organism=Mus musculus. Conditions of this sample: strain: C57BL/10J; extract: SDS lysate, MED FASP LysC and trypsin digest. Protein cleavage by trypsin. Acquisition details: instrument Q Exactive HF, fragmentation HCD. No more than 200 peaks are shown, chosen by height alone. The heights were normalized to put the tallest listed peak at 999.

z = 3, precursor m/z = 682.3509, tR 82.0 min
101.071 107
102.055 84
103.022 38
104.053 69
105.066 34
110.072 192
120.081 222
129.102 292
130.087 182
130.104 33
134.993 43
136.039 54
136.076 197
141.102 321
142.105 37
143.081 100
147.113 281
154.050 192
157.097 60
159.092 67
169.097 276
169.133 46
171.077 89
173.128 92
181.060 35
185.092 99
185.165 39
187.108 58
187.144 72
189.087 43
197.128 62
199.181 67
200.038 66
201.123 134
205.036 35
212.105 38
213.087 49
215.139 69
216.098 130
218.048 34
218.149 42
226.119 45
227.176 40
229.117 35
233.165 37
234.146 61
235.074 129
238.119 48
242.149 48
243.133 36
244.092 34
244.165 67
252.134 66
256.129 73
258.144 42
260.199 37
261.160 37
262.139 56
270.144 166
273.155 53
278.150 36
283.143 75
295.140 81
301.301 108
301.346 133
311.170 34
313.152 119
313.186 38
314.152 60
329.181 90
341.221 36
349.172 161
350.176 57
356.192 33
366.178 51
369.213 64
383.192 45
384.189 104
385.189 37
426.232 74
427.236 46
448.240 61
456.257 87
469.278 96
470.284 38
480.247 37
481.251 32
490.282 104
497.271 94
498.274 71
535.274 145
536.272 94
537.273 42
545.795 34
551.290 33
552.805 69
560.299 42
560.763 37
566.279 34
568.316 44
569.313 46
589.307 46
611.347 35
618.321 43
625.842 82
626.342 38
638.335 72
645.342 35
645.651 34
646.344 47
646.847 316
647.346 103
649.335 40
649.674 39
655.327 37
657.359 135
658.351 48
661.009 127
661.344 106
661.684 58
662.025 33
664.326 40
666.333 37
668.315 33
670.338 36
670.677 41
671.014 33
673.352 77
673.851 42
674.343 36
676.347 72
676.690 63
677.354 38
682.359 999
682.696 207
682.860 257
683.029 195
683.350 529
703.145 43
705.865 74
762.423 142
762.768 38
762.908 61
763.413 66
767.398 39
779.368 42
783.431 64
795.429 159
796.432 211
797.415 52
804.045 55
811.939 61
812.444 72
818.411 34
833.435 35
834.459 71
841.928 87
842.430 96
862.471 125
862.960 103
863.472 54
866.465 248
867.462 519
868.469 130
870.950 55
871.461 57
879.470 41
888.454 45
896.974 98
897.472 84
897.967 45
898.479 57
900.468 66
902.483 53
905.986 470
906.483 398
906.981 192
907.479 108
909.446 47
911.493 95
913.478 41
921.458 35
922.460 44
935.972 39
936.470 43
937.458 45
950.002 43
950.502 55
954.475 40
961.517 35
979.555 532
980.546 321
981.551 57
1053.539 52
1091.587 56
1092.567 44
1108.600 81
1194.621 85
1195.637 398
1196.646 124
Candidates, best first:
#1 SM(ox)STVIRMPDGGFRLFSK, 90%
Modified residues: oxidation on M2 | Elemental formula: C89H145N25O26S2 | Monoisotopic mass: 2044.0234 Da | Bond coverage: 9 of 17 | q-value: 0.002
Assigned peaks: 104.053 Imm-M, 120.081 Imm-F, 129.102 y1-H2O, 130.087 y1-NH3, 130.104 y1-H2O isotope, 147.113 y1, 171.077 b2-CH4SO, 234.146 y2, 235.074 b2, 456.257 y8^2, 676.347 parent-H2O^3, 705.865 y12^2, 762.423 y13^2, 811.939 y14^2, 812.444 y14^2 isotope, 862.471 y15^2, 896.974 y16-H2O^2, 897.472 y16-H2O^2 isotope, 897.967 y16-H2O^2 2nd isotope, 905.986 y16^2, 906.483 y16^2 isotope, 906.981 y16^2 2nd isotope, 907.479 y16^2 3rd isotope, 911.493 y8, 922.460 b8
Likely co-fragmented peptide: APSQLALFSVSDK/2 at m/z 681.87, with 169.097 b2, 256.129 b3, 262.139 y2, 349.172 y3, 384.189 b4, 448.240 y4, 497.271 b5, 535.274 y5, 795.429 y7, 866.465 y8